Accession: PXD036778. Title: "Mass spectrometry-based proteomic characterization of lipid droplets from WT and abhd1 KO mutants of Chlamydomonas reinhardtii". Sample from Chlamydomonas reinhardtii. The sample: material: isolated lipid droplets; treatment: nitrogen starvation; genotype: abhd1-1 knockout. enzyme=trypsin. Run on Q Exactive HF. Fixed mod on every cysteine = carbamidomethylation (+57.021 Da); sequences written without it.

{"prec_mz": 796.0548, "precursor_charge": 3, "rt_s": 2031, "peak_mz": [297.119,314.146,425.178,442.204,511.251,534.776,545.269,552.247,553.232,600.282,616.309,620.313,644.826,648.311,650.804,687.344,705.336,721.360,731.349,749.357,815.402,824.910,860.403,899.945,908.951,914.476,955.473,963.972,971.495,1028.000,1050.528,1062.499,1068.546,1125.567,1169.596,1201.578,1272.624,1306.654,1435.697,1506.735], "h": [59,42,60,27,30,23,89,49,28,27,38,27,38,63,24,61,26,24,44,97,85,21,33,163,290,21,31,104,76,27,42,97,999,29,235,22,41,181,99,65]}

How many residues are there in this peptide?
24 residues in total.

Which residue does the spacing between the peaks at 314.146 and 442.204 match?
The gap is 128.058, which matches glutamine (Q), residue mass 128.059.

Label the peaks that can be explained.
297.119 [b3-NH3+] | 314.146 [b3+] | 425.178 [b4-NH3+] | 442.204 [b4+] | 511.251 [int. PAAAAE] | 534.776 [y11++] | 545.269 [y5+] | 553.232 [b5-NH3+] | 600.282 [b12-H2O++] | 616.309 [y6+] | 644.826 [y13-H2O++] | 650.804 [b13-H2O++] | 687.344 [y7+] | 815.402 [y8+] | 824.910 [y17++] | 899.945 [y19-H2O++] | 908.951 [y19++] | 914.476 [y9+] | 963.972 [y20-H2O++] | 971.495 [y10+] | 1028.000 [y21-H2O++] | 1050.528 [y11-H2O+] | 1062.499 [b11-H2O+] | 1068.546 [y11+] | 1169.596 [y12+] | 1306.654 [y13+] | 1435.697 [y14+] | 1506.735 [y15+]

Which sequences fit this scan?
{"QGQQQPAAAAEHTPGVQAAPTGN(deam)R": "fairly high"}

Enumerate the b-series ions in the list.
b3 and b4.

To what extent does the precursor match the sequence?
Calculated m/z 796.0547 implies an error of +0.2 ppm.

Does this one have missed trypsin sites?
None present.